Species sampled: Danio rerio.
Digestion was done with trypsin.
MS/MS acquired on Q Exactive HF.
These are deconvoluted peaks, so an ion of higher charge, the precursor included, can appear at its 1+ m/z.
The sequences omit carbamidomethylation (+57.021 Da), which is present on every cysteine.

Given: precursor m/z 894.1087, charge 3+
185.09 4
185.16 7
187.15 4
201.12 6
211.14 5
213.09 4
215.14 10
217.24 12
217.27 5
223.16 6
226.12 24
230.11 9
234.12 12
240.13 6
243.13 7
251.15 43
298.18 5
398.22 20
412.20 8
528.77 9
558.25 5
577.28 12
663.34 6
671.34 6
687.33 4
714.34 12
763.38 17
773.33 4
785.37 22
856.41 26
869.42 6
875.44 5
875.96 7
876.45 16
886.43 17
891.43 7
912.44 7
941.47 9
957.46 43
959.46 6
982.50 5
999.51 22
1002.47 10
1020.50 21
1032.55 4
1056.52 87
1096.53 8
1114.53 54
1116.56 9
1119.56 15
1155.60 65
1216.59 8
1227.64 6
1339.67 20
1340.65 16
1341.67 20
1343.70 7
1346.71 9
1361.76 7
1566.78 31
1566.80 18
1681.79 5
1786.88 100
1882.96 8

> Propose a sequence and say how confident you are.
IHFCGGTLIDPQWVVTAAHCLER, very strong

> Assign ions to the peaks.
| m/z | ion |
|---|---|
| 185.09 | internal DP-CO |
| 187.15 | internal TL-CO |
| 201.12 | internal VT |
| 213.09 | internal DP |
| 215.14 | internal TL |
| 223.16 | a(2) |
| 226.12 | internal PQ |
| 243.13 | internal LE |
| 251.15 | b(2) |
| 398.22 | b(3) |
| 412.20 | internal PQW |
| 528.77 | y(9)(2+) |
| 558.25 | b(4) |
| 577.28 | y(4) |
| 671.34 | y(11)(2+) |
| 714.34 | y(5) |
| 763.38 | b(13)(2+) |
| 773.33 | b(7) |
| 785.37 | y(6) |
| 856.41 | y(7) |
| 886.43 | b(8) |
| 957.46 | y(8) |
| 999.51 | b(9) |
| 1056.52 | y(9) |
| 1096.53 | b(10)-H2O |
| 1114.53 | b(10) |
| 1155.60 | y(10) |
| 1341.67 | y(11) |
| 1566.78 | y(13) |
| 1681.79 | y(14) |

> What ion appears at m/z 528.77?
m/z 528.77 corresponds to y(9)(2+), i.e. the last 9 residues (VTAAHCLER), charge 2+.

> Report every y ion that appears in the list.
y4, y5, y6, y7, y8, y9, y10, y11, y13 and y14.

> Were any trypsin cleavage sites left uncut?
There are none.

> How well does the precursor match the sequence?
The error is -0.3 ppm, given a calculated m/z of 894.1089.